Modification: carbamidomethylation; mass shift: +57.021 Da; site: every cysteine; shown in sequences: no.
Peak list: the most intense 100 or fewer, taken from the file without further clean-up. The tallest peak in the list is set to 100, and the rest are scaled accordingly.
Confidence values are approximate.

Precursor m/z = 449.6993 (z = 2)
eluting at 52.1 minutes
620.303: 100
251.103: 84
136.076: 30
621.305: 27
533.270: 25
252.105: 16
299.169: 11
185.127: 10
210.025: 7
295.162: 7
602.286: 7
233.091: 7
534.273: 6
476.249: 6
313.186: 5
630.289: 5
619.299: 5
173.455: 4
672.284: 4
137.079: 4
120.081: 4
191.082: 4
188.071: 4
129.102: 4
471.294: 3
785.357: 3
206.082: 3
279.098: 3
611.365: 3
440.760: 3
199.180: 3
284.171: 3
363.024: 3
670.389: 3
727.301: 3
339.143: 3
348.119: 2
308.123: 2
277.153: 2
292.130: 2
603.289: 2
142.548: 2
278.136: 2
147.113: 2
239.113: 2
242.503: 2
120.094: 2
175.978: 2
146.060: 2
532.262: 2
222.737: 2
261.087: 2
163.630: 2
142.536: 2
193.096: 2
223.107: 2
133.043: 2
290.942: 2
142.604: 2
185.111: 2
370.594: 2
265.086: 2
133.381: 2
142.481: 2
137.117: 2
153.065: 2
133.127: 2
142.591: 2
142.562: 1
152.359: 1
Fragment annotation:
185.127 y1 +R[Label:13C(6)15N(4)]
313.186 y2 +Q
476.249 y3 +Y
533.270 y4 +G
620.303 y5 +S
279.098 b2 +DY
602.286 y5-H2O
261.087 b2-H2O
348.119 b3-H2O
251.103 a2
292.130 internal YQ
308.123 internal YSG
136.076 imm Y
137.079 imm Y+i
252.105 a2+i
534.273 y4+i
603.289 y5-H2O+i
621.305 y5+i
Match: DYSGYQR[Label:13C(6)15N(4)] [secure, 99%]
Calculated monoisotopic mass: 897.3856 Da; Error: -1.7 ppm; Matched intensity: 69%; Bonds covered: 5 of 6; Source protein: Caprin-1 (CAPRIN1, Q14444); Species: Homo sapiens; Observed mass: 897.384 Da; Order not fixed by the main ion series: D1-Y2

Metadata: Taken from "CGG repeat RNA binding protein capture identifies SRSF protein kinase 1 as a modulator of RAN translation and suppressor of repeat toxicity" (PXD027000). This one is from Homo sapiens. Digestion: trypsin. Spectra from Orbitrap Fusion, fragmentation method HCD.